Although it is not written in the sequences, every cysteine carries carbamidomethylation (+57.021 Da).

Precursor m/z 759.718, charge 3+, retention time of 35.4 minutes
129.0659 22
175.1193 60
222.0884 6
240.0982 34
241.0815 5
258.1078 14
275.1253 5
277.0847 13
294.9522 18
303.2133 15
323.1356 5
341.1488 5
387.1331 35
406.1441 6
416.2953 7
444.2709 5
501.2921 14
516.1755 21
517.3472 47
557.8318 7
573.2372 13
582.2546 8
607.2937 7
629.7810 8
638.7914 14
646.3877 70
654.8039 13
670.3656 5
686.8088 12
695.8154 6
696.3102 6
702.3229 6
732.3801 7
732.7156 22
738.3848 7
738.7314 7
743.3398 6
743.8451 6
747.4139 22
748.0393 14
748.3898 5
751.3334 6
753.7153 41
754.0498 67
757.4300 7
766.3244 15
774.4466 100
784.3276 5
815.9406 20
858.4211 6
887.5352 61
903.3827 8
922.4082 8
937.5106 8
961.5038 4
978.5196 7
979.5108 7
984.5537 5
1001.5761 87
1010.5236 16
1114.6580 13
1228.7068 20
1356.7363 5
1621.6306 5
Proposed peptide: EQM(ox)ELHHQNLNLQETLKR [99%]
Share of listed intensity explained: 83% | Species: Homo sapiens | Stretches of unproven order: E1-Q2, M3-L5, H7-Q8
What each peak is: y1 at 175.1193; y2 at 303.2133; y3 at 416.2953; y4 at 517.3472; y5 at 646.3877; y6 at 774.4466; y7 at 887.5352; y7^2 at 444.2709; y8 at 1001.5761; y8^2 at 501.2921; y9 at 1114.6580; y9^2 at 557.8318; y10 at 1228.7068; y12^2 at 747.4139; y13^2 at 815.9406; y16^2 at 1010.5236; b2 at 258.1078; b6 at 784.3276; b9^2 at 582.2546; b10^2 at 638.7914; b11^2 at 695.8154; y6-NH3 at 757.4300; y8-NH3 at 984.5537; y11-NH3^2 at 670.3656; y16-CH4SO^2 at 978.5196; b2-H2O at 240.0982; b2-NH3 at 241.0815; b3-CH4SO at 341.1488; b3-H2O at 387.1331; b4-H2O at 516.1755; b6-H2O at 766.3244; b7-H2O at 903.3827; b9-H2O^2 at 573.2372; b10-H2O^2 at 629.7810; b11-H2O^2 at 686.8088; b12-H2O^2 at 743.3398; b12-NH3^2 at 743.8451; parent-CH4SO^3 at 738.3848; parent-H2O^3 at 753.7153; parent-NH3^3 at 754.0498; int HH at 275.1253; int M(ox)E at 277.0847

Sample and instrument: Derived from Homo sapiens. The peptides come from proteins digested with trypsin. Ions fragmented via HCD.